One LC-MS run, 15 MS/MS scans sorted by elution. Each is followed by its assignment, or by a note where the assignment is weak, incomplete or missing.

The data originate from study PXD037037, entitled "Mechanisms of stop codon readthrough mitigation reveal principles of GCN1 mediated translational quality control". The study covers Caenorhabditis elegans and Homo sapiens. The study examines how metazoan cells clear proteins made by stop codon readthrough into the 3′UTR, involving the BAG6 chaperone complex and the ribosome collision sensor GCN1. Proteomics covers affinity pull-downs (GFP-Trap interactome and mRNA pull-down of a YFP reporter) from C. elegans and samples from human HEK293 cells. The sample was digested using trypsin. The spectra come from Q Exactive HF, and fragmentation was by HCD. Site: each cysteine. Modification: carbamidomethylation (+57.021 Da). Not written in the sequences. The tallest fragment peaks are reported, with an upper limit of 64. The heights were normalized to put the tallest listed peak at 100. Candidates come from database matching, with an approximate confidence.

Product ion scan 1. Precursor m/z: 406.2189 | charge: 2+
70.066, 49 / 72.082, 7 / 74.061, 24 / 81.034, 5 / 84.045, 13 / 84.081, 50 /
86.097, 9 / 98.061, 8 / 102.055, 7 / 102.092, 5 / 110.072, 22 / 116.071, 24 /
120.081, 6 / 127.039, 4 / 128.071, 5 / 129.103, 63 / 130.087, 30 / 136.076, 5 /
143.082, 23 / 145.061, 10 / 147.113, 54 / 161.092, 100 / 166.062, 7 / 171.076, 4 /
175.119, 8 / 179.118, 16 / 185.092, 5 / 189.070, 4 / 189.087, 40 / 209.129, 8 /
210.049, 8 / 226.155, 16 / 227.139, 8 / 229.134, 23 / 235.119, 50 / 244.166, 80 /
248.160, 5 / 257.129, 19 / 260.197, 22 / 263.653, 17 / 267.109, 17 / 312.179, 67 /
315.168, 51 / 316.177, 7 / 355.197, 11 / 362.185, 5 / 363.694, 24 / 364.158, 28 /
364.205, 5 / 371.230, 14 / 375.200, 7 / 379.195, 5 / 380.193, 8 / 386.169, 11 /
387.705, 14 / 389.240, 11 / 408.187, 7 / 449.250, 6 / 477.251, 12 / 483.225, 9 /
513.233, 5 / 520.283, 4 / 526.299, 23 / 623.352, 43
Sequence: TSPHEIK
How sure: 99%
Close rivals: none
Peak labels:
147.11 → y(1)
260.20 → y(2)
389.24 → y(3)
526.30 → y(4)
263.65 → y(4)++
623.35 → y(5)
312.18 → y(5)++
189.09 → b(2)
129.10 → y(1)-H2O
130.09 → y(1)-NH3
371.23 → y(3)-H2O
171.08 → b(2)-H2O
74.06 → a(1)
161.09 → a(2)
185.09 → internal SP
235.12 → internal PH
267.11 → internal HE
362.19 → internal HEI-H2O
380.19 → internal HEI
70.07 → imm(P)
84.05 → imm(E-H2O)
84.08 → imm(K-NH3)
86.10 → imm(L/I)
102.06 → imm(E)
110.07 → imm(H)

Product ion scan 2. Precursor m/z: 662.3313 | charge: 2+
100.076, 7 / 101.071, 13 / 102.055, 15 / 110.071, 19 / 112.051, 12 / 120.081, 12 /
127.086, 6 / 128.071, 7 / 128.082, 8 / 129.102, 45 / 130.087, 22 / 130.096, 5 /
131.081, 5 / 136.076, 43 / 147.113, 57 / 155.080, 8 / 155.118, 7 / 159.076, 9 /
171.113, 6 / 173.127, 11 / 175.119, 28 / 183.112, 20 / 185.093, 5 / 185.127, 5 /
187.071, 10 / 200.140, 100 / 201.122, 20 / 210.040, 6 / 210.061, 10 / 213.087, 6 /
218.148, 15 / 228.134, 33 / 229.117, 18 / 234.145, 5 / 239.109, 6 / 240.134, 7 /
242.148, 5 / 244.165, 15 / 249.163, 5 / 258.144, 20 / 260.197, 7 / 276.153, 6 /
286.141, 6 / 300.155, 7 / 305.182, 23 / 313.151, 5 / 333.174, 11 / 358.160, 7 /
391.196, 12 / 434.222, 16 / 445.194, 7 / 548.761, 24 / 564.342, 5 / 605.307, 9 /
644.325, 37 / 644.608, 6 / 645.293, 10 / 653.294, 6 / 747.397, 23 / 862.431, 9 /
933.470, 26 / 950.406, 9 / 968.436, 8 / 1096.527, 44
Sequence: NLYADSREVEK
How sure: 99%
Close rivals: none
Peak labels:
147.11 → y(1)
276.15 → y(2)
747.40 → y(6)
862.43 → y(7)
933.47 → y(8)
1096.53 → y(9)
548.76 → y(9)++
605.31 → y(10)++
228.13 → b(2)
391.20 → b(3)
129.10 → y(1)-H2O
130.09 → y(1)-NH3
258.14 → y(2)-H2O
200.14 → a(2)
159.08 → internal AD-CO
187.07 → internal AD
201.12 → internal EV-CO
229.12 → internal EV
358.16 → internal EVE
102.06 → imm(E)
136.08 → imm(Y)

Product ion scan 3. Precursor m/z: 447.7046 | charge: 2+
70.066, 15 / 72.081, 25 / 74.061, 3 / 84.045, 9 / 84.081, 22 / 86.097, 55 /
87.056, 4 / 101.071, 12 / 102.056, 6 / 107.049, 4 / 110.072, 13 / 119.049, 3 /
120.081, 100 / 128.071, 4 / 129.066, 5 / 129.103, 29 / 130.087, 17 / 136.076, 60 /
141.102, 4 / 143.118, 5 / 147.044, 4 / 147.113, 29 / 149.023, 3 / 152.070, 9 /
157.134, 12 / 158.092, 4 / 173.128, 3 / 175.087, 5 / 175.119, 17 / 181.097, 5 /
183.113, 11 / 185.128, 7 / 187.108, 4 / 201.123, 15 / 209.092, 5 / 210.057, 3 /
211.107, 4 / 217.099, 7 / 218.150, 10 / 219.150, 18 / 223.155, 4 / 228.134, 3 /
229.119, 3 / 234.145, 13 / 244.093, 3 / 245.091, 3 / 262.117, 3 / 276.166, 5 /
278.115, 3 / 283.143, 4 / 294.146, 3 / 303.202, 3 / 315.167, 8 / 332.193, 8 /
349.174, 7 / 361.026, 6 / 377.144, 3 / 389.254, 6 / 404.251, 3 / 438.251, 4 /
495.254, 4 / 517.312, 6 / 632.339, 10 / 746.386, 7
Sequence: unidentified

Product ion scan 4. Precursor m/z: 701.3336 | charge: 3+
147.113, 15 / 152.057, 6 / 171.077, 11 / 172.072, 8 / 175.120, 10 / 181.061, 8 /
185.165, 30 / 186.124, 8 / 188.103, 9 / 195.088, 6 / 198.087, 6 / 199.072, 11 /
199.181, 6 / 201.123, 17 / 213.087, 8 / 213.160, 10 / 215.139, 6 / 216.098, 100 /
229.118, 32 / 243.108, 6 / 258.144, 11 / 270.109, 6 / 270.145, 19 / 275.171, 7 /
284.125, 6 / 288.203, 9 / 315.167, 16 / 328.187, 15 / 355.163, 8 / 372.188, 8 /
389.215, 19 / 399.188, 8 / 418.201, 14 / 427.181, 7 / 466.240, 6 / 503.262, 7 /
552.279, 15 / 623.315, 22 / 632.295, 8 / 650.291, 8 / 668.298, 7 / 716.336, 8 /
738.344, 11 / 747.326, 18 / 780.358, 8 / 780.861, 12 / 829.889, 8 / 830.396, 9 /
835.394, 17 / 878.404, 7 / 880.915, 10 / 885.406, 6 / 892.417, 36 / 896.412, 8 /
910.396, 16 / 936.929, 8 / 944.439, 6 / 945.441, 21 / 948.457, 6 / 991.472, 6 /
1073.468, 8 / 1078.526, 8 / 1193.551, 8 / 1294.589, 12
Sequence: unknown

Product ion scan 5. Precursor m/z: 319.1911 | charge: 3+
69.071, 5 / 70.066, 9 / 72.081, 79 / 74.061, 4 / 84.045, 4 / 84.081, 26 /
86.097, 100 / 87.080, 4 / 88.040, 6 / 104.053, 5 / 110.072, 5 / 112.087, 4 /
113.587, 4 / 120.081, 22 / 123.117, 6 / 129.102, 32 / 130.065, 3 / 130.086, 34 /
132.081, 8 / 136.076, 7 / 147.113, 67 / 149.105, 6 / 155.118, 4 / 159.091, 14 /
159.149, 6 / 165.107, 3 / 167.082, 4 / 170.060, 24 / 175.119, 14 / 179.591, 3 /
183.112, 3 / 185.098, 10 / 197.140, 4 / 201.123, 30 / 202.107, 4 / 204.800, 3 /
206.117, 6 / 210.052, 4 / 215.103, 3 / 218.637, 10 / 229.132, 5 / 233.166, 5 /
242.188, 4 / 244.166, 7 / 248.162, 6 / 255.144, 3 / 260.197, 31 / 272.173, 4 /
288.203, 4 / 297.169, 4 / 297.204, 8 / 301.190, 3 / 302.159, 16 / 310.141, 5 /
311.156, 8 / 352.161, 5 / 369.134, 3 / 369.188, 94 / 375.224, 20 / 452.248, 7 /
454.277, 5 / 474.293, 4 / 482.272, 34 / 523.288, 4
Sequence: unknown

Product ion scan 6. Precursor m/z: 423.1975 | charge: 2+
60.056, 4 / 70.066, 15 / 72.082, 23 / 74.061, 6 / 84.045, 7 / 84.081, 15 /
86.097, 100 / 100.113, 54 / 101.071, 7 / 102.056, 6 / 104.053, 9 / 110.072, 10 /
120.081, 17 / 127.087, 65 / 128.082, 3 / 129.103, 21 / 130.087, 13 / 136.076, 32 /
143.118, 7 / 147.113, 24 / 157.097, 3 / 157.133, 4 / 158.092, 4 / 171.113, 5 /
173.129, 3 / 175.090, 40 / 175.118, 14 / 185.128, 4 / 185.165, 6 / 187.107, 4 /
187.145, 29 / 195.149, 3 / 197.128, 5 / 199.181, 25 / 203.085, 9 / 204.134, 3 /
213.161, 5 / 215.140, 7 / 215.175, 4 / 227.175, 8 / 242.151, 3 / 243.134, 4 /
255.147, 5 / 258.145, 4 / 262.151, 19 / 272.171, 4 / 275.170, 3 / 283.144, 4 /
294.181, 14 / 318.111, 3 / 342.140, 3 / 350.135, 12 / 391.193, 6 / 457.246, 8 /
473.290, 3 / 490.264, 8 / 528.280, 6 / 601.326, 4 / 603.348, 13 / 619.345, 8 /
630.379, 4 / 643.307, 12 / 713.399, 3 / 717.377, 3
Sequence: not identified

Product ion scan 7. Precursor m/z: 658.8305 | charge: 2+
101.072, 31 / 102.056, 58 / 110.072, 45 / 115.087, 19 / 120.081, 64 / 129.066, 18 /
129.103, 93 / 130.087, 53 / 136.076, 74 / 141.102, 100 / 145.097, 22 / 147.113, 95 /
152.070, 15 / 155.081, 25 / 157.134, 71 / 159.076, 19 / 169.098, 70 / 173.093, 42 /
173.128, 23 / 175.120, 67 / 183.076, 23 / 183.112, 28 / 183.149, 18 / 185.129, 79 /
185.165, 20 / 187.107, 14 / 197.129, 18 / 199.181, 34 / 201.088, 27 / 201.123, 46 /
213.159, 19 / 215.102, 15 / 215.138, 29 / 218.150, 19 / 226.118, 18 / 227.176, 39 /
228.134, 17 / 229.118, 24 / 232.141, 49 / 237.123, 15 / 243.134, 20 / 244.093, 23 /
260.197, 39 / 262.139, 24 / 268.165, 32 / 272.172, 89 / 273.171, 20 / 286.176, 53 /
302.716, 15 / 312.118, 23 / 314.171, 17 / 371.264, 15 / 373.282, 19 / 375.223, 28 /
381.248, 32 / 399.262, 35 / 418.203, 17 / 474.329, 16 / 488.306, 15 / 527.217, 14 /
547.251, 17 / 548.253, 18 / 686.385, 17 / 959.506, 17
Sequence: unassigned

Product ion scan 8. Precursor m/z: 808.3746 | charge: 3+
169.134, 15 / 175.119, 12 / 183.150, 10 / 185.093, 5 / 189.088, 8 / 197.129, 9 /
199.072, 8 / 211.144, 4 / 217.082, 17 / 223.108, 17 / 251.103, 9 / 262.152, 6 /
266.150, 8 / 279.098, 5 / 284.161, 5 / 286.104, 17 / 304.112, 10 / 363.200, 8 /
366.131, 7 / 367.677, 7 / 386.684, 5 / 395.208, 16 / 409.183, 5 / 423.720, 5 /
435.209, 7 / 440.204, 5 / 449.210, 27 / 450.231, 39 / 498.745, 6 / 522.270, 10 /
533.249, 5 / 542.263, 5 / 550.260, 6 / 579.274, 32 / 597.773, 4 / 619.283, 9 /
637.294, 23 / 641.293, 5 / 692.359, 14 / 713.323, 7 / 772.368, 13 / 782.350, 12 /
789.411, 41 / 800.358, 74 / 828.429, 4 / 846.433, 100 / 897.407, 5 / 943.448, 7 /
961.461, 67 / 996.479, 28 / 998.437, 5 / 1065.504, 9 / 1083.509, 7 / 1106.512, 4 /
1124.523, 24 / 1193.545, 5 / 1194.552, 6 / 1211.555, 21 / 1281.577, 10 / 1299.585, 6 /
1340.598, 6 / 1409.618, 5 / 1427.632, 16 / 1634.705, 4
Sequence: SPSHLDYPVSESYDGPLESTSR
How sure: 99%
Close rivals: none
Peak labels:
175.12 → y(1)
262.15 → y(2)
363.20 → y(3)
450.23 → y(4)
579.27 → y(5)
692.36 → y(6)
789.41 → y(7)
395.21 → y(7)++
846.43 → y(8)
423.72 → y(8)++
961.46 → y(9)
1124.52 → y(10)
1211.56 → y(11)
1340.60 → y(12)
1427.63 → y(13)
185.09 → b(2)
409.18 → b(4)
522.27 → b(5)
637.29 → b(6)
800.36 → b(7)
897.41 → b(8)
449.21 → b(8)++
996.48 → b(9)
498.75 → b(9)++
1083.51 → b(10)
542.26 → b(10)++
1299.59 → b(12)
1634.71 → b(15)
828.43 → y(8)-H2O
943.45 → y(9)-H2O
1106.51 → y(10)-H2O
1193.55 → y(11)-H2O
1409.62 → y(13)-H2O
619.28 → b(6)-H2O
782.35 → b(7)-H2O
440.20 → b(8)-H2O++
1065.50 → b(10)-H2O
533.25 → b(10)-H2O++
1194.55 → b(11)-H2O
597.77 → b(11)-H2O++
1281.58 → b(12)-H2O
641.29 → b(12)-H2O++
772.37 → a(7)
169.13 → internal PV-CO
183.15 → internal PL-CO
189.09 → internal ST
197.13 → internal PV
199.07 → internal SE-H2O
211.14 → internal PL
217.08 → internal SE
223.11 → internal SY-CO
251.10 → internal SY
266.15 → internal PVS-H2O
279.10 → internal DY
284.16 → internal PVS
286.10 → internal SES-H2O
304.11 → internal SES
366.13 → internal SYD
550.26 → internal PSHLD
713.32 → internal PSHLDY

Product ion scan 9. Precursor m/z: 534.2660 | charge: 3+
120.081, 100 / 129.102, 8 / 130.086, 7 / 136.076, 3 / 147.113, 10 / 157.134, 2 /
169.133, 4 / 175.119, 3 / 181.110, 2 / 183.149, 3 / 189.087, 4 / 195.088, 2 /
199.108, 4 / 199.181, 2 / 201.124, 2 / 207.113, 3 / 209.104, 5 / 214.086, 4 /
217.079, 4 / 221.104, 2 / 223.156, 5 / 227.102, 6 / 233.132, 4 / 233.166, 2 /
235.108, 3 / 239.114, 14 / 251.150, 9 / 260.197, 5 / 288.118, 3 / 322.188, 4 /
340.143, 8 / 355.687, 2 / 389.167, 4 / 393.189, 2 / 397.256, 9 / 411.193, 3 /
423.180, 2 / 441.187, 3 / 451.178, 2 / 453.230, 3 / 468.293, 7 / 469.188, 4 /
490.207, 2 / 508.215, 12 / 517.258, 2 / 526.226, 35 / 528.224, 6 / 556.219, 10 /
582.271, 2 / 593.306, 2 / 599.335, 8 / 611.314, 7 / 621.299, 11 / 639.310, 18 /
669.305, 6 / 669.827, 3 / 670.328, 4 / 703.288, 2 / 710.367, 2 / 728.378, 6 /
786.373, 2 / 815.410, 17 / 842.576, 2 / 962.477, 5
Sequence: HTTADIFSEMAHIK
How sure: 99%
Close rivals: none
Peak labels:
147.11 → y(1)
260.20 → y(2)
397.26 → y(3)
468.29 → y(4)
599.34 → y(5)
728.38 → y(6)
815.41 → y(7)
962.48 → y(8)
239.11 → b(2)
526.23 → b(5)
639.31 → b(6)
786.37 → b(7)
129.10 → y(1)-H2O
130.09 → y(1)-NH3
710.37 → y(6)-H2O
355.69 → y(6)-H2O++
221.10 → b(2)-H2O
393.19 → b(4)-H2O
508.22 → b(5)-H2O
621.30 → b(6)-H2O
611.31 → a(6)
181.11 → internal AH-CO
207.11 → internal FS-CO
209.10 → internal AH
223.16 → internal HI-CO
235.11 → internal FS
251.15 → internal HI
288.12 → internal TAD
322.19 → internal AHI
340.14 → internal MAH
389.17 → internal TTAD
453.23 → internal MAHI
469.19 → internal EMAH
120.08 → imm(F)

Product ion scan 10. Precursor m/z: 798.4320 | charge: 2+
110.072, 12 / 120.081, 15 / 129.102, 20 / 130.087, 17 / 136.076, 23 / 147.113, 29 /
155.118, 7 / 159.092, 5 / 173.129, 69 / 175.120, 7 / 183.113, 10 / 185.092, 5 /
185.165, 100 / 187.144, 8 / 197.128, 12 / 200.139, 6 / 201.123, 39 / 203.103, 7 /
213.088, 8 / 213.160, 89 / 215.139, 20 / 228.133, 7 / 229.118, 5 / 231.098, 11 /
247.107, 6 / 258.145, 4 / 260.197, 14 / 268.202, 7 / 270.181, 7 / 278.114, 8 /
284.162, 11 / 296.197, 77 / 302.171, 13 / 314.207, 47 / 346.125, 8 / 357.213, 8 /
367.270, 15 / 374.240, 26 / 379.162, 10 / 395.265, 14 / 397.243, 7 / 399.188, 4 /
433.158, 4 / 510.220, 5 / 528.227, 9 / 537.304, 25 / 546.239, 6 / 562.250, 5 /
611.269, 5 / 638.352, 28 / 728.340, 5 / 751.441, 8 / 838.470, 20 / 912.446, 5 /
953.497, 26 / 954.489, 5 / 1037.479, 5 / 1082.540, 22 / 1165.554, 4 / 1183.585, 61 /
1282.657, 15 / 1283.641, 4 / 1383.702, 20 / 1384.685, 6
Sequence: VLTVTEDSLTYNIK
How sure: 99%
Close rivals: none
Peak labels:
147.11 → y(1)
260.20 → y(2)
374.24 → y(3)
537.30 → y(4)
638.35 → y(5)
751.44 → y(6)
838.47 → y(7)
953.50 → y(8)
1082.54 → y(9)
1183.59 → y(10)
1282.66 → y(11)
1383.70 → y(12)
213.16 → b(2)
314.21 → b(3)
129.10 → y(1)-H2O
130.09 → y(1)-NH3
357.21 → y(3)-NH3
296.20 → b(3)-H2O
395.27 → b(4)-H2O
185.17 → a(2)
173.13 → internal TV-CO
183.11 → internal TV-H2O
187.14 → internal LT-CO
197.13 → internal LT-H2O
200.14 → internal NI-CO
201.12 → internal TV
203.10 → internal TE-CO
213.09 → internal TE-H2O
215.14 → internal LT
228.13 → internal NI
231.10 → internal TE
278.11 → internal YN
284.16 → internal TVT-H2O
302.17 → internal TVT
346.13 → internal TED
379.16 → internal TYN
433.16 → internal TEDS
136.08 → imm(Y)

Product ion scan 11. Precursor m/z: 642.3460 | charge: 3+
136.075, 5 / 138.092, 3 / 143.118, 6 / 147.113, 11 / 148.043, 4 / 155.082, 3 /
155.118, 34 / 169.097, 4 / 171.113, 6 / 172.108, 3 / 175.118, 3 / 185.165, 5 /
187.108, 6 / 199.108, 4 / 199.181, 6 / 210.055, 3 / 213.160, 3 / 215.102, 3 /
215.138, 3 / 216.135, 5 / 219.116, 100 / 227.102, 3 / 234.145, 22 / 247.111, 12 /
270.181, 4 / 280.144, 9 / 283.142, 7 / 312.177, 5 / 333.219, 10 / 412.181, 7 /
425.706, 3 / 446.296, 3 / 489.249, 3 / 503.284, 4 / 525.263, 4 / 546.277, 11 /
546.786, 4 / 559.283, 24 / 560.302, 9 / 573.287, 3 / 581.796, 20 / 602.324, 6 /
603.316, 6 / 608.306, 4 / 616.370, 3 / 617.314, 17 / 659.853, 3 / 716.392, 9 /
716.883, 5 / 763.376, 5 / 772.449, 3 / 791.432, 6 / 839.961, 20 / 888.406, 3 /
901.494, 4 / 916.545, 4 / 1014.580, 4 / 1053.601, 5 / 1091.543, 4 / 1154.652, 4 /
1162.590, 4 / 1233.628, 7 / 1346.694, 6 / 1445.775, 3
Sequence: M[+15.9949]VPGQELTHSIQAAIVSK
How sure: 99%
Close rivals: none
Peak labels:
147.11 → y(1)
234.15 → y(2)
446.30 → y(4)
916.55 → y(9)
1053.60 → y(10)
1154.65 → y(11)
791.43 → y(15)++
839.96 → y(16)++
247.11 → b(2)
216.14 → y(2)-H2O
215.14 → y(4)-NH3++
219.12 → a(2)
283.14 → internal PGQ
412.18 → internal PGQE
525.26 → internal PGQEL

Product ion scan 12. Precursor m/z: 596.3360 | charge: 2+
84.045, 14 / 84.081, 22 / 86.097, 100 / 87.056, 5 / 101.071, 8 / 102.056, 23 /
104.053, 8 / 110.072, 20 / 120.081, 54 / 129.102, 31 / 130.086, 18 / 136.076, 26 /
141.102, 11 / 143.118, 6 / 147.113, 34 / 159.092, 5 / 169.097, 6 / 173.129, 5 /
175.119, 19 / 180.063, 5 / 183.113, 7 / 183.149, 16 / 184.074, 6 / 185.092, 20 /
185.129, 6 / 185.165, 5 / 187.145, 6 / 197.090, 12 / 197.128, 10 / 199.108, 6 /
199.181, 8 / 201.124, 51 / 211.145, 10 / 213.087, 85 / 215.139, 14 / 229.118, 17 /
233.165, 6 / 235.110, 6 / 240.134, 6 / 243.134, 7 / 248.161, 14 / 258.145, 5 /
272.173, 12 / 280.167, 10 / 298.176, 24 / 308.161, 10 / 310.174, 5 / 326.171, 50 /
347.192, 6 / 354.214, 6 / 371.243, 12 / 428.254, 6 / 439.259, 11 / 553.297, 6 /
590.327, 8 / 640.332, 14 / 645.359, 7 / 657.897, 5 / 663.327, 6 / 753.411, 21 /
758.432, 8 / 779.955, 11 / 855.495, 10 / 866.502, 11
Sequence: no confident match

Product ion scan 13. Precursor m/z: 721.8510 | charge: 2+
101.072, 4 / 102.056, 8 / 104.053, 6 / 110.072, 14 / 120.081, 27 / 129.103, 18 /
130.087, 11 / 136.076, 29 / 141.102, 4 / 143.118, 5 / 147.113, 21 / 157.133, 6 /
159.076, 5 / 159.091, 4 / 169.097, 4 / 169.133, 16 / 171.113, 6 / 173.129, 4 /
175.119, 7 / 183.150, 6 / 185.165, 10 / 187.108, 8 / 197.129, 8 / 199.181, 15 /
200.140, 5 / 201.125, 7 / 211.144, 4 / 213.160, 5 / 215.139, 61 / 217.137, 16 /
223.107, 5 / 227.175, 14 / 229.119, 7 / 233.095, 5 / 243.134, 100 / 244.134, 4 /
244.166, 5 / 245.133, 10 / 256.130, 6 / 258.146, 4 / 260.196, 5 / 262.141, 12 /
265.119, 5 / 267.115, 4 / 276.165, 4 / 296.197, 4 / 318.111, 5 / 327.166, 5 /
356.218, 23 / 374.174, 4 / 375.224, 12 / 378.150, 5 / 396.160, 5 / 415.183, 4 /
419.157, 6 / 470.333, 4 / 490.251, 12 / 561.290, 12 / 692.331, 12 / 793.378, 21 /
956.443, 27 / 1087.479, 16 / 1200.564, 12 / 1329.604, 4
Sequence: IELMYTMADLDK
How sure: 99%
Close rivals: none
Peak labels:
147.11 → y(1)
262.14 → y(2)
375.22 → y(3)
490.25 → y(4)
561.29 → y(5)
692.33 → y(6)
793.38 → y(7)
956.44 → y(8)
1087.48 → y(9)
1200.56 → y(10)
1329.60 → y(11)
243.13 → b(2)
356.22 → b(3)
129.10 → y(1)-H2O
130.09 → y(1)-NH3
215.14 → a(2)
201.13 → internal DL-CO
217.14 → internal LM-CO
229.12 → internal DL
233.10 → internal TM
245.13 → internal LM
265.12 → internal YT
318.11 → internal MAD
374.17 → internal ELM
378.15 → internal MYT-H2O
396.16 → internal MYT
415.18 → internal ADLD
419.16 → internal TMAD
102.06 → imm(E)
104.05 → imm(M)
136.08 → imm(Y)

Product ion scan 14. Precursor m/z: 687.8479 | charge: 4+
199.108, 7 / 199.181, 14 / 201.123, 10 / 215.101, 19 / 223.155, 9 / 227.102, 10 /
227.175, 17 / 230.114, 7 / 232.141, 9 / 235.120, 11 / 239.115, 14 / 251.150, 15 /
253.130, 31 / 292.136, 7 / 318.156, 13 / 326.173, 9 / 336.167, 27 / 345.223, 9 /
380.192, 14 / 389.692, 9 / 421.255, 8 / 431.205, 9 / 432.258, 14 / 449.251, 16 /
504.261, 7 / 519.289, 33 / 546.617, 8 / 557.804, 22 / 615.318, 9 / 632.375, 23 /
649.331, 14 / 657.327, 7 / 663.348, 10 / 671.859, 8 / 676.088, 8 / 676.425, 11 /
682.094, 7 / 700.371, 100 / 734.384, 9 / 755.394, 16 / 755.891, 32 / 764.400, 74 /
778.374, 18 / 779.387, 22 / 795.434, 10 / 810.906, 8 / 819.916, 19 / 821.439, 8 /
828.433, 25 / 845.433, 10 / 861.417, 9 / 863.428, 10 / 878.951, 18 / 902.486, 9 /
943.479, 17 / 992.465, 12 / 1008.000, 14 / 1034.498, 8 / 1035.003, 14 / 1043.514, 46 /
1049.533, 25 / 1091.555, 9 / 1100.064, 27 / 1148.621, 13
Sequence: DVPTHLAEETQQGLDRYYLSSIGR
How sure: 99%
Close rivals: none
Peak labels:
232.14 → y(2)
345.22 → y(3)
432.26 → y(4)
519.29 → y(5)
632.38 → y(6)
795.43 → y(7)
557.80 → y(9)++
615.32 → y(10)++
671.86 → y(11)++
700.37 → y(12)++
764.40 → y(13)++
828.43 → y(14)++
878.95 → y(15)++
943.48 → y(16)++
1008.00 → y(17)++
1043.51 → y(18)++
1100.06 → y(19)++
779.39 → y(20)+++
845.43 → y(22)+++
215.10 → b(2)
663.35 → b(6)
734.38 → b(7)
863.43 → b(8)
992.47 → b(9)
755.39 → y(13)-H2O++
755.89 → y(13)-NH3++
819.92 → y(14)-NH3++
1034.50 → y(18)-H2O++
1035.00 → y(18)-NH3++
1091.56 → y(19)-NH3++
199.11 → internal PT
201.12 → internal LS
223.16 → internal HL-CO
230.11 → internal TQ
239.12 → internal TH
251.15 → internal HL
318.16 → internal PTH-H2O
336.17 → internal PTH
449.25 → internal PTHL
649.33 → internal PTHLAE

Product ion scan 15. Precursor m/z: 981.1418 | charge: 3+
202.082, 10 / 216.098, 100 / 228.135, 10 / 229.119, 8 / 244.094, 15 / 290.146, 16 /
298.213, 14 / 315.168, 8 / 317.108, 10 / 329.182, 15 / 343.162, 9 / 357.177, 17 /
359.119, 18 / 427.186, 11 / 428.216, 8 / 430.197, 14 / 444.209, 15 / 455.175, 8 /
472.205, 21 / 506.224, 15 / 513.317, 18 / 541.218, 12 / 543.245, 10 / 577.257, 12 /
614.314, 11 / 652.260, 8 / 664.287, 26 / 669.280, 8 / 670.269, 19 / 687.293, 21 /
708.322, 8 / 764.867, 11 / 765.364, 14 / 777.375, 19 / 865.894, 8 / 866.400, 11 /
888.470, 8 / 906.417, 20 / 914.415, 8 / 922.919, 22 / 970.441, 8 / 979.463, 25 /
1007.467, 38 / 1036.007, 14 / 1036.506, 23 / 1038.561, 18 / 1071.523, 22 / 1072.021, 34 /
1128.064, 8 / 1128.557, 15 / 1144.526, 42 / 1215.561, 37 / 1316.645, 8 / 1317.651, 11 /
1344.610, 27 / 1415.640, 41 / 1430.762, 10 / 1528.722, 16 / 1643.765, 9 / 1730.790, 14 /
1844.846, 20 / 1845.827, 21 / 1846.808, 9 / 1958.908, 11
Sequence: SQLDNEIALLNSDIAEAHTELSASEDR
How sure: 99%
Close rivals: none
Peak labels:
290.15 → y(2)
506.22 → y(4)
577.26 → y(5)
664.29 → y(6)
777.38 → y(7)
906.42 → y(8)
1007.47 → y(9)
1144.53 → y(10)
1215.56 → y(11)
1344.61 → y(12)
1415.64 → y(13)
708.32 → y(13)++
1528.72 → y(14)
764.87 → y(14)++
1643.77 → y(15)
1730.79 → y(16)
865.89 → y(16)++
1844.85 → y(17)
922.92 → y(17)++
979.46 → y(18)++
1036.01 → y(19)++
1071.52 → y(20)++
1128.06 → y(21)++
216.10 → b(2)
329.18 → b(3)
444.21 → b(4)
687.29 → b(6)
914.42 → y(17)-NH3++
427.19 → b(4)-NH3
669.28 → b(6)-H2O
670.27 → b(6)-NH3
202.08 → internal NS
228.14 → internal LN
229.12 → internal LD
244.09 → internal NE
298.21 → internal IAL
315.17 → internal LNS
317.11 → internal NSD
343.16 → internal LDN
357.18 → internal QLD
359.12 → internal DNE
428.22 → internal NEIA
430.20 → internal LNSD
472.21 → internal LDNE
765.36 → y(14)++ M+1
866.40 → y(16)++ M+1
1036.51 → y(19)++ M+1
1072.02 → y(20)++ M+1
1128.56 → y(21)++ M+1